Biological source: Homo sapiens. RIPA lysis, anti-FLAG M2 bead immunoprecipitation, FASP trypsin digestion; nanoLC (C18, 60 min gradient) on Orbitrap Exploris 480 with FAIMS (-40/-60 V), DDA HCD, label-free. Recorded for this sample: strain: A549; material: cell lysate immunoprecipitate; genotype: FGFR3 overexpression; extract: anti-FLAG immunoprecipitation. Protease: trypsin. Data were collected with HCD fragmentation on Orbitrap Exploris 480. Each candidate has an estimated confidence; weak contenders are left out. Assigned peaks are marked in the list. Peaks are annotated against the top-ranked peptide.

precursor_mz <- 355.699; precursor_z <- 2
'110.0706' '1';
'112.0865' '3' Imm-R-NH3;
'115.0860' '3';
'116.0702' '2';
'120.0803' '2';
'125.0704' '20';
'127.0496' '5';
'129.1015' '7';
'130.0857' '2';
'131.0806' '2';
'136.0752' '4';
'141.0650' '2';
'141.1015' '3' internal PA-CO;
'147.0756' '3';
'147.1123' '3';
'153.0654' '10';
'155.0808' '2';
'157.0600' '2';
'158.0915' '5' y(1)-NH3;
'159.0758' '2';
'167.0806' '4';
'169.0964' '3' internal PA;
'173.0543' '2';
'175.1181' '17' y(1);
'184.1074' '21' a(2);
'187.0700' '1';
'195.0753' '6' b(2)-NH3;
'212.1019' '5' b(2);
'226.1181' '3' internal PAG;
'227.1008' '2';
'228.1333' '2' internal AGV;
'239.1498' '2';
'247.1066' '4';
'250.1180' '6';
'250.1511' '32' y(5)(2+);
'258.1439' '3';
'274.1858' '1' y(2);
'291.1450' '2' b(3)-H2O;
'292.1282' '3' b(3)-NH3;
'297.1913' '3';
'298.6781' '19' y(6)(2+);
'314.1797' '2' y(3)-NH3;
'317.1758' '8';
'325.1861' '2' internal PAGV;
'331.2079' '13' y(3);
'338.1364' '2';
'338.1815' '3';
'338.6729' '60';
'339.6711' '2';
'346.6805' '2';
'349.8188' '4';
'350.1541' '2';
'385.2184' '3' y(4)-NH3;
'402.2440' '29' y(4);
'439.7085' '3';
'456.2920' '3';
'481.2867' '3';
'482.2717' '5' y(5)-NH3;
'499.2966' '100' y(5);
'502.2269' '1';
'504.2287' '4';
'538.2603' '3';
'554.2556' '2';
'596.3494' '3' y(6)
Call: NPPAGVR (0.99)
PTMs: none | Chemical formula: C30H51N11O9 | Theoretical neutral mass: 709.3871 Da | Cleavages seen: 6 of 6 | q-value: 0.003 | Protein: 3'-5' RNA helicase YTHDC2 (YTHDC2, Q9H6S0) | Location: 676-682 | Organism: Homo sapiens | Order not shown by the fragments: none